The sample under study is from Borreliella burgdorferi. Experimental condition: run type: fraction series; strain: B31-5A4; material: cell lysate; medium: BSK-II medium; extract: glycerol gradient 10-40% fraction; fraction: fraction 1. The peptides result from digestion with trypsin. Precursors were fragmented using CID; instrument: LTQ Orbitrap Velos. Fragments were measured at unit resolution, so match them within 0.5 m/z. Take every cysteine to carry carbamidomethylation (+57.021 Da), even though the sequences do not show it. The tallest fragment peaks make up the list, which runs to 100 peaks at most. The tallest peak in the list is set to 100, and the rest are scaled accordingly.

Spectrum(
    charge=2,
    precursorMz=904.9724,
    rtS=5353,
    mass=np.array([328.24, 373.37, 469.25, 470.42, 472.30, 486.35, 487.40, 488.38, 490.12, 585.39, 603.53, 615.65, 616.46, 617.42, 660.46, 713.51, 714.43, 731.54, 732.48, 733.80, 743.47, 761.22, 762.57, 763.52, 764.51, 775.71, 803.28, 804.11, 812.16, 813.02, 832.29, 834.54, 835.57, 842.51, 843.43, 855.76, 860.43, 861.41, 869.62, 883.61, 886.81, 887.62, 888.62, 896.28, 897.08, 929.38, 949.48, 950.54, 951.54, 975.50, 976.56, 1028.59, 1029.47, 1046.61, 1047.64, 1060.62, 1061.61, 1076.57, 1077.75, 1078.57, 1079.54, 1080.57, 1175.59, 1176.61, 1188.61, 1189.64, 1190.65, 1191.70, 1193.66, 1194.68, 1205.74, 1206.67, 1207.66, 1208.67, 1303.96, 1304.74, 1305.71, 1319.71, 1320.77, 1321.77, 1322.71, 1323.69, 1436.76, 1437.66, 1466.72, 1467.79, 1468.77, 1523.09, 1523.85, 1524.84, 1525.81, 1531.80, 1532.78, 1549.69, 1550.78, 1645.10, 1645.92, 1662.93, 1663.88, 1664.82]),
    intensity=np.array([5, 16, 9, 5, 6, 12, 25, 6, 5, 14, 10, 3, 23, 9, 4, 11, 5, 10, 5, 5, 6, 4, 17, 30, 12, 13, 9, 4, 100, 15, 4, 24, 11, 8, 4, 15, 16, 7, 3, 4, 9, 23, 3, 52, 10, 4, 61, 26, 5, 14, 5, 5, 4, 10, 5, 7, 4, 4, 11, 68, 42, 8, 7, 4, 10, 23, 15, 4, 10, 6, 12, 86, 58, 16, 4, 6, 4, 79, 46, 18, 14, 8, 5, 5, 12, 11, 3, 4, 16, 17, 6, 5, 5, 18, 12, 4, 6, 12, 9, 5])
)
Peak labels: y3 373.37, y4 487.40, y5 616.46, y6 763.52, y7 834.54, y8 949.48, y9 1078.57, y10 1206.67, y11 1319.71, y11(2+) 660.46, y12 1466.72, y13 1523.85, y13(2+) 762.57, y14(2+) 812.16, y15(2+) 855.76, b6 603.53, b7 731.54, b8 860.43, b9 975.50, b10 1046.61, b11 1193.66, b12 1322.71, b13 1436.76, b14 1549.69, b15 1662.93, y9-H2O 1060.62, y10-H2O 1188.61, y10-NH3 1189.64, b5-H2O 472.30, b6-H2O 585.39, b7-H2O 713.51, b8-H2O 842.51, b10-H2O 1028.59, b11-H2O 1175.59, b12-H2O 1304.74, b14-H2O 1531.80, b14-NH3 1532.78, b15-NH3 1645.92, prec-H2O(2+) 896.28, y4 iso1 488.38, y5 iso1 617.42, b7 iso1 732.48, y6 iso1 764.51, y7 iso1 835.57, b8 iso1 861.41, y8 iso1 950.54, b9 iso1 976.56, b10 iso1 1047.64, y9 iso1 1079.54, y10-NH3 iso1 1190.65, b11 iso1 1194.68, y10 iso1 1207.66, y11 iso1 1320.77, b12 iso1 1323.69, b13 iso1 1437.66, y12 iso1 1467.79, y13 iso1 1524.84, b14 iso1 1550.78, b15 iso1 1663.88
Proposed sequence: VSVGFLQEDAFENIIK (very strong)
PTMs: none
Molecular formula: C83H129N19O26
Calculated monoisotopic mass: 1807.9356 Da
Precursor error: -3.0 ppm
Bond coverage: 15 of 15
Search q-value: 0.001
Source protein: Thioredoxin (trxA, O51088)
Taxon: Borreliella burgdorferi
Stretches of unproven order: none